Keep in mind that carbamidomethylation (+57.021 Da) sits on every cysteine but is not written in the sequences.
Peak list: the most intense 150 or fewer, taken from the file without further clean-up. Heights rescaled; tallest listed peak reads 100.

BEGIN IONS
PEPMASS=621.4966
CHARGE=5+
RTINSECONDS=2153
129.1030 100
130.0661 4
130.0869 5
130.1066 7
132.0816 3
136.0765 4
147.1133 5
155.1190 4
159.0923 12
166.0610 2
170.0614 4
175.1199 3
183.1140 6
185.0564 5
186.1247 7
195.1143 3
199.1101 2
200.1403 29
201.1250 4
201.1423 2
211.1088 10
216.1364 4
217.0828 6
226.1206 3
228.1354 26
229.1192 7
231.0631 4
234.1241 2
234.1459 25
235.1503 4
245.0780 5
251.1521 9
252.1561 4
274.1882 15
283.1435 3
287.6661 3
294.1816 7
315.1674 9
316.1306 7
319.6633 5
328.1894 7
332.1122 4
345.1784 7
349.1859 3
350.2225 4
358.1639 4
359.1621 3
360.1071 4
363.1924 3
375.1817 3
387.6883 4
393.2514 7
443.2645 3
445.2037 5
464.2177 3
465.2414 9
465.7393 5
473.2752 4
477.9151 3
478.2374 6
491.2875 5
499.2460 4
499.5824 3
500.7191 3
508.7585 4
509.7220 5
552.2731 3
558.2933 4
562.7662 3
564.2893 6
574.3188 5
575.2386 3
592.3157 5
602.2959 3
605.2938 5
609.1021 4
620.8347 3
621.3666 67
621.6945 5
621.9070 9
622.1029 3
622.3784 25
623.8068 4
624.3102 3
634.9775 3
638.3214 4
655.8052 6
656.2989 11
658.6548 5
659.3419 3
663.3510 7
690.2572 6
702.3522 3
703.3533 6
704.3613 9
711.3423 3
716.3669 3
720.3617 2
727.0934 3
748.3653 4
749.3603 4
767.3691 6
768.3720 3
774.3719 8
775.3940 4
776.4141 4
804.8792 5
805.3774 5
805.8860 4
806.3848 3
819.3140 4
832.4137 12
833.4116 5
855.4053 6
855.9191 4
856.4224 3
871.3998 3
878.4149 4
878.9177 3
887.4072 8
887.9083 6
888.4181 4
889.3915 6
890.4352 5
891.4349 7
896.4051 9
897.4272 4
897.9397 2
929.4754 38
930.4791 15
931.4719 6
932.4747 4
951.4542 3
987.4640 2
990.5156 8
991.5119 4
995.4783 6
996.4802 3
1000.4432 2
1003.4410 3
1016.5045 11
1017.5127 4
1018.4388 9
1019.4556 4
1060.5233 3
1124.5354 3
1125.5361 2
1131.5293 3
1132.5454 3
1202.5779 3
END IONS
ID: AKKDDTDDEIAKYDGKWEVEEM[+15.9949]KESK [99%]
Modifications: oxidation on M22; Theoretical neutral mass: 3102.4339 Da; Matched intensity: 45%; Bond coverage: 21 of 25; Neutral mass: 3102.447 Da; Residues the ladder does not order: A1-K2, K3-D4, Y13-D14, G15-K16
What each peak is: y1-H2O at 129.10, y1-NH3 at 130.09, y1-H2O isotope at 130.11, imm(Y) at 136.08, y1 at 147.11, imm(W) at 159.09, b2-NH3 at 183.11, b2 at 200.14, b2 isotope at 201.14, y2-H2O at 216.14, y2 at 234.15, y2 isotope at 235.15, y5-CH4SO^2+ at 287.67, y5^2+ at 319.66, int DDT at 332.11, y3-H2O at 345.18, int DEI at 358.16, int DDE at 360.11, y3 at 363.19, y6-H2O^2+ at 375.18, b7^2+ at 387.69, b4 at 443.26, b8^2+ at 445.20, int KYDG at 464.22, y4-H2O at 473.28, y4 at 491.29, y12^3+ at 499.25, y12^3+ isotope at 499.58, b9-H2O^2+ at 500.72, b9^2+ at 509.72, b5 at 558.29, y9^2+ at 562.77, y10-CH4SO^2+ at 623.81, y10-CH4SO^2+ isotope at 624.31, y5 at 638.32, y10^2+ at 655.81, b6 at 659.34, y11-NH3^2+ at 711.34, y12-CH4SO^2+ at 716.37, y12^2+ at 748.37, y6 at 767.37, y6 isotope at 768.37, b7 at 774.37, b14^2+ at 804.88, b14^2+ isotope at 805.38, b14^2+ 2nd isotope at 805.89, b14^2+ 3rd isotope at 806.38, y7-CH4SO at 832.41, y7-CH4SO isotope at 833.41, y14-CH4SO^2+ at 855.41, b8-H2O at 871.40, y14-H2O^2+ at 878.41, y14-H2O^2+ isotope at 878.92, y14^2+ at 887.41, y14^2+ isotope at 887.91, y14^2+ 2nd isotope at 888.42, b8 at 889.39, y7 at 896.41, b16^2+ at 897.43, y15^2+ at 951.45, y8 at 995.48, y8 isotope at 996.48, b9-H2O at 1000.44, b9 at 1018.44, y9-CH4SO at 1060.52, y9 at 1124.54, y9 isotope at 1125.54, b10 at 1131.53, b11 at 1202.58

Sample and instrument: The origin of the sample is Homo sapiens. Digest: trypsin. Peptides were fragmented with HCD.